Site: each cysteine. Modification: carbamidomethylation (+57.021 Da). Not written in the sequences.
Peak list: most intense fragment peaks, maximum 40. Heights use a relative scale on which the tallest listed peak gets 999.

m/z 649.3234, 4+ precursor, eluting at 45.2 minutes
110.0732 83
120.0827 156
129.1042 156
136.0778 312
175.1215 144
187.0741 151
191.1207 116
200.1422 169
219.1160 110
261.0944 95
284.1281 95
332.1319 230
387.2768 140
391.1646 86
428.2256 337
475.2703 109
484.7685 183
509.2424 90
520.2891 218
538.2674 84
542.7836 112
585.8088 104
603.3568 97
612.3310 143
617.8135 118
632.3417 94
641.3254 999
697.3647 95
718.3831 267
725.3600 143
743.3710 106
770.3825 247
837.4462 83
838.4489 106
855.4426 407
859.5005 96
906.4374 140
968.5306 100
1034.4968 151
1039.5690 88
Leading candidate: ADVPADKN(deam)GIYSQTVQYMHSNVR (85%)
PTMs: deamidation on N8
Molecular formula: C111H172N32O38S
Monoisotopic mass: 2593.2231 Da
Mass error: +15.9 ppm
Matched intensity: 33%
Bonds covered: 12 of 22
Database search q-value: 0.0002
Protein's organism: Brochothrix thermosphacta
Neutral mass: 2593.264 Da
Order taken from the database: A1-D2, P4-K7, N8-I10, S12-Q13, T14-V15, S20-V22
Identified fragments: 110.0732 -> imm(H), 136.0778 -> imm(Y), 175.1215 -> y1, 187.0741 -> b2, 284.1281 -> internal PAD, 475.2703 -> y4, 509.2424 -> y8-NH3^2, 538.2674 -> y13^3, 612.3310 -> y5, 617.8135 -> y10^2, 697.3647 -> b7, 725.3600 -> y12^2, 743.3710 -> y6, 770.3825 -> y20^3, 906.4374 -> y7, 1034.4968 -> y8

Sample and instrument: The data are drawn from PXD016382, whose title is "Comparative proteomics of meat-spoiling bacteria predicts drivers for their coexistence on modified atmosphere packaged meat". Recorded for this sample: material: bacterial cells; medium: meat simulation medium; time: exponential growth phase. The sample was digested using trypsin. MS2 spectra: HCD, acquired on Q Exactive HF-X.